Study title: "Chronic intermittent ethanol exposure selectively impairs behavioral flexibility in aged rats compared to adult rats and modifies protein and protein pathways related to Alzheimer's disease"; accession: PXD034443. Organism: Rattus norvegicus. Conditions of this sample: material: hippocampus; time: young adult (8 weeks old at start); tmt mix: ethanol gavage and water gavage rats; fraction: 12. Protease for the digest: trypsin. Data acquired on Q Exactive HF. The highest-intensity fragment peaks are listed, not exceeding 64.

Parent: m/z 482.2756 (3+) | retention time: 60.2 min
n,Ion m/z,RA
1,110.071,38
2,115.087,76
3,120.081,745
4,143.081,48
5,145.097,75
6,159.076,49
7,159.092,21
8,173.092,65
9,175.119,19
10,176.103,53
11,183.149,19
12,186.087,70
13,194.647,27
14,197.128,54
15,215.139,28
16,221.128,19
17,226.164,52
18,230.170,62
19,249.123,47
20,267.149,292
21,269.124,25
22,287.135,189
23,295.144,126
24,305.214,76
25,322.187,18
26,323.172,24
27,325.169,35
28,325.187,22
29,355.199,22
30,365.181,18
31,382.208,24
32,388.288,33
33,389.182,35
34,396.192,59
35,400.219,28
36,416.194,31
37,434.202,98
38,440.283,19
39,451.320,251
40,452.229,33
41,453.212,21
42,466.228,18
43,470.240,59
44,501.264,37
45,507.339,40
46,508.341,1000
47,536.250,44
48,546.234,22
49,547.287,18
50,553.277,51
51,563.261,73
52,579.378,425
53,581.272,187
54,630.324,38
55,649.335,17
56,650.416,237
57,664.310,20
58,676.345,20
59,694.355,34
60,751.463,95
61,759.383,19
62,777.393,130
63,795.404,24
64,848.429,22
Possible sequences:
* FFTGQITAAGK[TMTpro] (99%)
Mods: a TMTpro tag on K11 | Elemental formula: C61[13C]7H106N14[15N]2O18 | Theoretical neutral mass: 1443.8047 Da | Share of listed intensity explained: 84% | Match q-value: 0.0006 | From protein: proton-translocating NAD(P)(+) transhydrogenase (Nnt, A0A8I6A0P0) | Observed mass: 1443.805 Da | Order taken from the database: none
Identified fragments: 115.087 -> internal-AA-CO, 120.081 -> F immonium, 143.081 -> internal-AA, 145.097 -> internal-TA-CO, 159.076 -> internal-TG, 173.092 -> internal-TA, 186.087 -> internal-GQ, 197.128 -> internal-IT-H2O, 215.139 -> internal-IT, 221.128 -> internal-FT-CO, 226.164 -> y1 2+, 249.123 -> internal-FT, 267.149 -> a2, 269.124 -> internal-TGQ-H2O, 287.135 -> internal-TGQ, 295.144 -> b2, 305.214 -> tag ion, 396.192 -> b3, 400.219 -> internal-TGQI, 434.202 -> internal-FTGQ, 451.320 -> y1, 453.212 -> b4, 508.341 -> y2, 553.277 -> a5, 563.261 -> b5-H2O, 579.378 -> y3, 581.272 -> b5, 650.416 -> y4, 676.345 -> b6-H2O, 694.355 -> b6, 751.463 -> y5, 777.393 -> b7-H2O, 795.404 -> b7, 848.429 -> b8-H2O